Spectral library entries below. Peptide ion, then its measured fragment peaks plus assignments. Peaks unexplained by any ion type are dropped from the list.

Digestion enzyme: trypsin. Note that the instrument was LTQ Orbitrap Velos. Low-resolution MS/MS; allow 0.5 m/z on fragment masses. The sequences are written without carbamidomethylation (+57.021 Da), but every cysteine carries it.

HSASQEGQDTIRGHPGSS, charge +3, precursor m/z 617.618
225.06	7	b2
347.16	25	y4
697.51	23	y7 or b7
735.27	20	y14^2
744.01	59	b14-H2O^2
753.08	100	b14^2
805.14	18	y16-H2O^2
814.13	29	y16^2
857.78	26	y17^2
922.49	6	b9-H2O
940.42	5	b9
Certainty: 0.99